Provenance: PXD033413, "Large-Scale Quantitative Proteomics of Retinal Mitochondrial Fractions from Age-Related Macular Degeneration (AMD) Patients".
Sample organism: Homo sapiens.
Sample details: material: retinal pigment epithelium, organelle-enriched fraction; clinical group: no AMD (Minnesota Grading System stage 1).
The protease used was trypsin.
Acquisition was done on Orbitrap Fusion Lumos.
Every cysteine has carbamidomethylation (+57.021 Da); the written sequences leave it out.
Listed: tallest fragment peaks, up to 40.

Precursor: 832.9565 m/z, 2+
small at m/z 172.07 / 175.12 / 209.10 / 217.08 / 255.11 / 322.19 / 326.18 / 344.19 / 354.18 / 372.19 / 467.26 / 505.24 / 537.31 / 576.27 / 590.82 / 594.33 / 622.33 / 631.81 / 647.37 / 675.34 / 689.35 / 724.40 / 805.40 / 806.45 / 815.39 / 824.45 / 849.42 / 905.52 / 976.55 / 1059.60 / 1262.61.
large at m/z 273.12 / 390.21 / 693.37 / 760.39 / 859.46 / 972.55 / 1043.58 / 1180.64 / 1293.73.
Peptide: GNTVLHALVAIADNTR [0.99]
Monoisotopic mass: 1663.9006 Da | Intensity explained: 88% | Bond coverage: 13 of 15 | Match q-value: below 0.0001 | Neutral mass: 1663.898 Da
Fragment annotation:
172.07  b2
175.12  y1
209.10  HA internal
255.11  b3-H2O
273.12  b3
322.19  LHA internal
344.19  a4
354.18  b4-H2O
372.19  b4
390.21  y3
467.26  b5-H2O
505.24  y4
576.27  y5
590.82  y11++
622.33  b6
647.37  y12++
689.35  y6
693.37  b7
760.39  y7
806.45  b8
824.45  precursor-NH3++
859.46  y8
905.52  b9
972.55  y9
976.55  b10
1043.58  y10
1180.64  y11
1293.73  y12